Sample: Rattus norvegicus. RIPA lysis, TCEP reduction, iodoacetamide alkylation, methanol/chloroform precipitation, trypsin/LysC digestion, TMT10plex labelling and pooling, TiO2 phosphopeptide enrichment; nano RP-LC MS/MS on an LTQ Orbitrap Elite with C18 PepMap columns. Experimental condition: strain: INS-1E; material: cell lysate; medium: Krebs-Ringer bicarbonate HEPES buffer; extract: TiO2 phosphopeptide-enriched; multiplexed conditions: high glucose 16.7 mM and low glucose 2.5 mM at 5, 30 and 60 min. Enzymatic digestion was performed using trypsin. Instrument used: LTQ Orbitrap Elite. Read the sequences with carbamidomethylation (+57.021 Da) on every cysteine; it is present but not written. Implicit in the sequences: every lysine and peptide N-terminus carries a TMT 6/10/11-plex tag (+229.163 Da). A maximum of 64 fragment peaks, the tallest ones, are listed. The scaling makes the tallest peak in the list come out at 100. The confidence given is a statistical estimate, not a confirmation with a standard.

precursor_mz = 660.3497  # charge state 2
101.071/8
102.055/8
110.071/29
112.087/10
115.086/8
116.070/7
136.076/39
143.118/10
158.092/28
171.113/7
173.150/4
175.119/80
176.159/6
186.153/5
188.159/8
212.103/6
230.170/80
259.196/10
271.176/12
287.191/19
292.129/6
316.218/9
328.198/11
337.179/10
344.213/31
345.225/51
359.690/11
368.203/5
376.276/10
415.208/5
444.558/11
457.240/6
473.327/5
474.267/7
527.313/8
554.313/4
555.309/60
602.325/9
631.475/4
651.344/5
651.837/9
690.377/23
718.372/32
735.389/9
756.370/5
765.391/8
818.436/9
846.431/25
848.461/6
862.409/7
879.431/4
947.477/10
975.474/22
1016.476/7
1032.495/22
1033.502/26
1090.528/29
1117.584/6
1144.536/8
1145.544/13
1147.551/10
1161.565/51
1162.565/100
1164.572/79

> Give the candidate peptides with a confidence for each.
GGPNYQEGLR
Assignment confidence: 99%

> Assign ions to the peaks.
101.07 (Q immonium) | 102.06 (E immonium) | 112.09 (R-NH3 immonium) | 136.08 (Y immonium) | 143.12 (int. GL-CO) | 158.09 (y1-NH3) | 171.11 (int. GL) | 175.12 (y1) | 212.10 (int. PN) | 230.17 (tag ion) | 259.20 (a1) | 271.18 (y2-NH3) | 287.19 (b1) | 292.13 (int. YQ) | 316.22 (a2) | 328.20 (y3-NH3) | 344.21 (b2) | 345.23 (y3) | 457.24 (y4-NH3) | 474.27 (y4) | 527.31 (a4) | 555.31 (b4) | 602.33 (y5) | 651.34 (p-H2O(2+)) | 651.84 (p-NH3(2+)) | 690.38 (a5) | 718.37 (b5) | 765.39 (y6) | 818.44 (a6) | 846.43 (b6) | 862.41 (y7-NH3) | 879.43 (y7) | 947.48 (a7) | 975.47 (b7) | 1016.48 (y9-NH3) | 1032.50 (b8) | 1033.50 (y9)

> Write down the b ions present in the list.
b1, b2, b4, b5, b6, b7 and b8.

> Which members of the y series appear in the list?
y1, y3, y4, y5, y6, y7 and y9.

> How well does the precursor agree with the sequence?
The calculated value is m/z 660.3489, and the resulting error is +1.2 ppm.

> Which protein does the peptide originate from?
ATP-citrate synthase (Acly, P16638), residues 380 to 389.